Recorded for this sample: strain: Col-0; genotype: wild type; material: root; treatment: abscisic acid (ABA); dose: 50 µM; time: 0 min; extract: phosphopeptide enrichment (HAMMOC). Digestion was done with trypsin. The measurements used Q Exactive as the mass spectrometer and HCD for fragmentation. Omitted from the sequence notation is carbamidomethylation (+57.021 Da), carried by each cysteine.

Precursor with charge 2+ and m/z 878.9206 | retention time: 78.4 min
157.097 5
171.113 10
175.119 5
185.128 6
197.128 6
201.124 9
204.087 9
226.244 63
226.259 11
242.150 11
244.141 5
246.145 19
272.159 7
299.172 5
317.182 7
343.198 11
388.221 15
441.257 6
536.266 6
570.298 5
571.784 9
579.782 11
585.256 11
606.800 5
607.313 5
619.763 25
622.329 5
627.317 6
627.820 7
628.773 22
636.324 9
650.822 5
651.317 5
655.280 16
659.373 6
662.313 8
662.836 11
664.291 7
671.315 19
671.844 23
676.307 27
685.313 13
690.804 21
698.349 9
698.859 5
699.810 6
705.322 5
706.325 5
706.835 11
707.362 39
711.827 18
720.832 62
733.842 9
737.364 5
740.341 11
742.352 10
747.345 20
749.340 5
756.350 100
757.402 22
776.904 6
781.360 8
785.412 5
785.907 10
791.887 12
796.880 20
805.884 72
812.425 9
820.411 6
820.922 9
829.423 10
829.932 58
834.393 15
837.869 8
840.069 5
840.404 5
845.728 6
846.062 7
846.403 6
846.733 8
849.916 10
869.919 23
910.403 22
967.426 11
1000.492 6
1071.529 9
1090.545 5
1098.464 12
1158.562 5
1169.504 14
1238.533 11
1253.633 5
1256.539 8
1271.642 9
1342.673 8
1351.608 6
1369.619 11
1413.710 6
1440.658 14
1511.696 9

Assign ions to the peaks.
246.145: y(3) +VGA
317.182: y(4) +A
388.221: y(5) +A
659.373: y(8) +ASI
244.141: b(2) +RS
781.360: b(6)
910.403: b(7) +E
967.426: b(8) +G
1098.464: b(9) +M
1169.504: b(10) +A
585.256: b(10)^2
1256.539: b(11) +S
628.773: b(11)^2
1369.619: b(12) +I
685.313: b(12)^2
1440.658: b(13) +A
720.832: b(13)^2
1511.696: b(14) +A
756.350: b(14)^2
805.884: b(15)^2 +V
834.393: b(16)^2 +G
299.172: y(4)-18
829.423: y(10)-18
441.257: b(4)-98
570.298: b(5)-98
812.425: b(7)-98
1000.492: b(9)-98
1071.529: b(10)-98
536.266: b(10)-98^2
1158.562: b(11)-98
1238.533: b(11)-18
579.782: b(11)-98^2
619.763: b(11)-18^2
1271.642: b(12)-98
1351.608: b(12)-18
636.324: b(12)-98^2
676.307: b(12)-18^2
1342.673: b(13)-98
671.844: b(13)-98^2
711.827: b(13)-18^2
1413.710: b(14)-98
707.362: b(14)-98^2
747.345: b(14)-18^2
796.880: b(15)-18^2
785.412: b(16)-98^2
829.932: prec-98^2
869.919: prec-18^2
157.097: int. VG
171.113: int. AV
185.128: int. IA
201.124: int. SI
242.150: int. AAV
272.159: int. ASI
343.198: int. ASIA

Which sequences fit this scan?
  RSKS[Phospho]ELEGMASIAAVGA (confidence 85%)
  RS[Phospho]KSELEGMASIAAVGA (confidence 15%)
The fragments leave the site open.